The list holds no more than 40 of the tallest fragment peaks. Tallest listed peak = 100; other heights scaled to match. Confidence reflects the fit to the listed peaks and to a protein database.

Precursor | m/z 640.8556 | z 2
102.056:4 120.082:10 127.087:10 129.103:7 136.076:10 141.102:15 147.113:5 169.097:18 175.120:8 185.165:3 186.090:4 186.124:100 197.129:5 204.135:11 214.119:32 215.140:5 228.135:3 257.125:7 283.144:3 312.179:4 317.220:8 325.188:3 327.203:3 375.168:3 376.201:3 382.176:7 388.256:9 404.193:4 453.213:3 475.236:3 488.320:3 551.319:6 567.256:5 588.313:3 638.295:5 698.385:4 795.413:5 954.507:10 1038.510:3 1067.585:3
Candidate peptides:
1) NVIGGAAFYALGK (confidence 0.99)
Elemental formula: C60H93N15O16; Mass error: +3.3 ppm; Share of listed intensity explained: 66%; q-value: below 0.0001; Measured neutral mass: 1279.697 Da
Matched peaks: 186.124: a2 | 214.119: b2 | 204.135: y2 | 136.076: Imm-Y | 954.507: y10 | 120.082: Imm-F | 388.256: y4 | 317.220: y3 | 129.103: y1-H2O | 382.176: AFY internal | 257.125: GGAA internal | 551.319: y5 | 147.113: y1 | 698.385: y6 | 228.135: IGG internal | 1067.585: y11 | 327.203: b3 | 453.213: AAFY internal

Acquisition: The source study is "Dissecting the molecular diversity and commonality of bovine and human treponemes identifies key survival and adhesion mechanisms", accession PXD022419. Protease for the digest: trypsin. For these measurements the instrument was Q Exactive.